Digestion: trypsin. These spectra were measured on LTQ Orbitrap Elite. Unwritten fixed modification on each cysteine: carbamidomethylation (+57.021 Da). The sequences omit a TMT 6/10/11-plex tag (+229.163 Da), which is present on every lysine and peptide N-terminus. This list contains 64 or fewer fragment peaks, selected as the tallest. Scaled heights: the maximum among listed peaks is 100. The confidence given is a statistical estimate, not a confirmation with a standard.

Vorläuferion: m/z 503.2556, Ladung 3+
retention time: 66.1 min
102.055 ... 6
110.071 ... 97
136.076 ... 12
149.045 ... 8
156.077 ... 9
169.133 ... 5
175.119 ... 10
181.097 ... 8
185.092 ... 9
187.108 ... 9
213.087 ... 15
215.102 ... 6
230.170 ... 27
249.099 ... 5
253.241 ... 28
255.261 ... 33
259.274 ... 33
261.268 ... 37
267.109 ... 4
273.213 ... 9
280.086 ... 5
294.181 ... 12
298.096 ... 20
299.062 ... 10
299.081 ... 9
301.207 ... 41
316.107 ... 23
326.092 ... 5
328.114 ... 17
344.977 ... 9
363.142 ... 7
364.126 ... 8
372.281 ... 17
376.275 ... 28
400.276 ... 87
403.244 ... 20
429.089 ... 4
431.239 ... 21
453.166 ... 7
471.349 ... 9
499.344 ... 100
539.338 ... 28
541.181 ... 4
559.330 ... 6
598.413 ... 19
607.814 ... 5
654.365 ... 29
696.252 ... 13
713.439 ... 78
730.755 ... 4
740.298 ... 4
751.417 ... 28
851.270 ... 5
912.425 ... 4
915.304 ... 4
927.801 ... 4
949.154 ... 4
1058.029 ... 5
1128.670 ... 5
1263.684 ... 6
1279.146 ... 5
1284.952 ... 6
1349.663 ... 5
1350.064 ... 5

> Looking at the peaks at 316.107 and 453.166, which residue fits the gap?
Measured gap 137.059 versus residue mass 137.059: a match to histidine (H).

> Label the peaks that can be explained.
  156.077 y1
  316.107 y2
  453.166 y3
  696.252 y5
  301.207 b1
  400.276 b2
  499.344 b3
  598.413 b4
  713.439 b5
  298.096 y2-H2O
  273.213 a1
  372.281 a2
  471.349 a3
  187.108 int VD-CO
  215.102 int VD
  249.099 int EH-H2O
  267.109 int EH
  541.181 int NEHC
  102.055 imm(E)
  110.071 imm(H)
  230.170 whole tag

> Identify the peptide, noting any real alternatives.
AVVVDVNEHCH
ID confidence: 0.99
Other possibilities: none in contention

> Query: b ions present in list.
b1, b2, b3, b4 and b5.

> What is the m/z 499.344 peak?
Ion b3 is the peak at m/z 499.344: the first 3 residues (AVV), charge 1+.